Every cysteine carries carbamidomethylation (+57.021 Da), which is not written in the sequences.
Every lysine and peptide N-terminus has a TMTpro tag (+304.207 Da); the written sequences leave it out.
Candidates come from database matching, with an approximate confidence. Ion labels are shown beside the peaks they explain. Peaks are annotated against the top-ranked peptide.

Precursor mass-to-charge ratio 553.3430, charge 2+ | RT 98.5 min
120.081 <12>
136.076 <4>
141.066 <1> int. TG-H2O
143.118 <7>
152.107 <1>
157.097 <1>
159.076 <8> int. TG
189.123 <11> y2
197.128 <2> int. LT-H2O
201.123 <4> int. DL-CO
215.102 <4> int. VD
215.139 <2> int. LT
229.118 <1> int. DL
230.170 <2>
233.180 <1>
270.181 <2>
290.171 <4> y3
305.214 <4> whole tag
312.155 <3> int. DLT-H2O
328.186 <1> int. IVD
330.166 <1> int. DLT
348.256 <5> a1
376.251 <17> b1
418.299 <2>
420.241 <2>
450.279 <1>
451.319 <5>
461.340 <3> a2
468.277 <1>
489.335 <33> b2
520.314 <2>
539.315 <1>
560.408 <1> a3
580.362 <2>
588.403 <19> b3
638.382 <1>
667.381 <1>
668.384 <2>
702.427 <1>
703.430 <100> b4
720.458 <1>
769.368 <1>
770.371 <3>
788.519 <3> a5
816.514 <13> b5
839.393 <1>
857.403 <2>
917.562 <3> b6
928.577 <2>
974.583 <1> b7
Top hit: AIVDLTGL (prob. 99%)
Calculated monoisotopic mass: 1104.6715 Da
Matched intensity: 79%
Cleavages seen: 7 of 7
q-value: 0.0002
Neutral mass: 1104.671 Da
Order not shown by the fragments: none

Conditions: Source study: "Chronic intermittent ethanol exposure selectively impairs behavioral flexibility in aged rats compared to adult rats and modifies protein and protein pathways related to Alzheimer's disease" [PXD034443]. The sample originates from Rattus norvegicus. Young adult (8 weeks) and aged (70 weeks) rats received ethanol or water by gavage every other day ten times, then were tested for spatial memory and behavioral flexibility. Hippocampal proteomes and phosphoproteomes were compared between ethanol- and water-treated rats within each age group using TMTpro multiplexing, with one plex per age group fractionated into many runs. Digested with trypsin. Run on Q Exactive HF.